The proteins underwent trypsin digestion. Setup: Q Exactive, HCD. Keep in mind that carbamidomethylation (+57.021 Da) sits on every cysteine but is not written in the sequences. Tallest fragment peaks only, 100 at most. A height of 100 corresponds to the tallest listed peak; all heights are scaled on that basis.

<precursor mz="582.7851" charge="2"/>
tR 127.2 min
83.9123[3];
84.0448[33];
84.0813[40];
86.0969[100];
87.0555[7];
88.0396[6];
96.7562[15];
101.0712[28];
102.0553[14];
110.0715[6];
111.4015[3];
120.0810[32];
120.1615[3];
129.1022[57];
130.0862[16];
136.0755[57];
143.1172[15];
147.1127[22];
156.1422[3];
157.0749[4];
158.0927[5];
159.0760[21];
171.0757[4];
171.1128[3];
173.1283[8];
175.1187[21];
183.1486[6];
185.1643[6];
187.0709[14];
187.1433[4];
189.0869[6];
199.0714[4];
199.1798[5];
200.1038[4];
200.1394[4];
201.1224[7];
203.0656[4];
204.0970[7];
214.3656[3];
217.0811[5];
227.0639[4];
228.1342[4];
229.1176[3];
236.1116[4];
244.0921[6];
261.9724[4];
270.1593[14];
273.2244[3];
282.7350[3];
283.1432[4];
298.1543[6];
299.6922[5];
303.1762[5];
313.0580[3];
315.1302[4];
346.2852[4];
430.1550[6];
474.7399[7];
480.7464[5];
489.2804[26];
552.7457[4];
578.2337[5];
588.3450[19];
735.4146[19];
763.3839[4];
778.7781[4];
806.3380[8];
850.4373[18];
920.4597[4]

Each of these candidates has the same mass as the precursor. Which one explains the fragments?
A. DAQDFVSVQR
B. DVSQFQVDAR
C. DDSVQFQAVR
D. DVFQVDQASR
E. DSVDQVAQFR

A, DAQDFVSVQR. b and y ions that find a matching peak: 9 for A, 1 for B, 1 for C, 1 for D and 2 for E.

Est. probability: 0.99
Matched peaks: immonium Q-NH3 (84.0448); immonium F (120.0810); immonium Q (101.0712); y4 (489.2804); a2 (159.0760); y1 (175.1187); y6 (735.4146); y5 (588.3450); y7 (850.4373); b2 (187.0709); a1 (88.0396); b4 (430.1550); y1-NH3 (158.0927); y2 (303.1762); y8-H2O++ (480.7464); b3 (315.1302)